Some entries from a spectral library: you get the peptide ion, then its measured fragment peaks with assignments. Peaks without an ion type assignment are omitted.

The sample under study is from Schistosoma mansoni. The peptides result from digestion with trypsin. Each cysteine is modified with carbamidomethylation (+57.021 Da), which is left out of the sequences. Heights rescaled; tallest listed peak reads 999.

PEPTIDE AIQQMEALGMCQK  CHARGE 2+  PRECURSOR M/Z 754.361
[129.102,999](y1-H2O) [157.133,661](a2)
[147.113,584](y1) [623.263,580](y5)
[130.086,516](y1-NH3) [435.200,433](y3)
[313.186,318](b3) [736.346,293](y6)
[133.043,285](C(cam) immonium) [185.128,283](b2)
[1067.470,217](y9) [807.386,215](y7)
[258.144,189](y2-NH3)
Certainty: 0.90

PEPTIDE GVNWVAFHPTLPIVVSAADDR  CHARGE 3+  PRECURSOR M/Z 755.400
[1353.738,999](y13) [634.279,722](y6)
[733.348,716](y7) [832.415,620](y8)
[1042.554,619](y10) [290.146,488](y2)
[175.119,404](y1) [157.097,287](b2)
[183.149,245](internal LP-CO) [1222.636,245](b11)
[211.144,242](internal LP) [159.092,215](W immonium)
[547.246,187](y5) [271.140,173](b3)
[911.453,161](b8) [476.209,128](y4)
[945.497,126](y9) [356.172,125](internal AFH)
[273.134,117](internal NW-CO) [301.130,98](internal NW)
Certainty: 0.99